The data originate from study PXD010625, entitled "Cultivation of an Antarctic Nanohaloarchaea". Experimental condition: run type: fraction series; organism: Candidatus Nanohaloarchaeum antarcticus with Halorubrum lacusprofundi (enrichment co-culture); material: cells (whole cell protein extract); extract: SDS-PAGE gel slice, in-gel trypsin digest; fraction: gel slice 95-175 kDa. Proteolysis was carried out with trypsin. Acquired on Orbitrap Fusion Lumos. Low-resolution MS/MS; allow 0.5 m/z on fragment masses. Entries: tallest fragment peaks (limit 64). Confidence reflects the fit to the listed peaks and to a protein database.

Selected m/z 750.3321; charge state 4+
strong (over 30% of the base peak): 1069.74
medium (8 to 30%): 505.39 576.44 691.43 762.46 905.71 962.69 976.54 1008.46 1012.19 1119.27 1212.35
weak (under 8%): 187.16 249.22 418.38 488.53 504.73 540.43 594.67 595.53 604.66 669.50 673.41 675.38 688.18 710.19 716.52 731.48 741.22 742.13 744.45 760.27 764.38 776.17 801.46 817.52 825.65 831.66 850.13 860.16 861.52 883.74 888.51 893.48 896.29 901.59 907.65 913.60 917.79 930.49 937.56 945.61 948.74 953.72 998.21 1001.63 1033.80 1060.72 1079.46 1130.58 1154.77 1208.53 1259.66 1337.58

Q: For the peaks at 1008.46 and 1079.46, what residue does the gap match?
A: Gap of 71.00 observed, consistent with residue mass 71.04 for alanine (A).

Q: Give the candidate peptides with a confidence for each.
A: TFERDDEDAEEGRVC[Carbamidomethyl]NVDVADASGSVR
Estimated probability: 99%

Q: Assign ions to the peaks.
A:
- b2, 249.22
- y4, 418.38
- y5, 505.39
- b9^2+, 540.43
- y6, 576.44
- y13^2+, 675.38
- y7, 691.43
- y8-H2O, 744.45
- y8, 762.46
- b6, 764.38
- b13^2+, 776.17
- b14^2+, 825.65
- y16^2+, 831.66
- y9, 861.52
- b7, 893.48
- b15^2+, 905.71
- b16^2+, 962.69
- y10, 976.54
- b8, 1008.46
- b17^2+, 1012.19
- b18^2+, 1069.74
- b9, 1079.46
- b19^2+, 1119.27
- b20^2+, 1154.77
- b10, 1208.53
- b21^2+, 1212.35
- b11, 1337.58

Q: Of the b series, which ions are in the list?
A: b2, b6, b7, b8, b9, b10, b11, b13, b14, b15, b16, b17, b18, b19, b20 and b21.

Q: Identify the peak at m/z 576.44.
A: m/z 576.44 is due to y6, that is, the last 6 residues (ASGSVR), charge 1+.

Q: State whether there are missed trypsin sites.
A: 2 (after R4 and R13).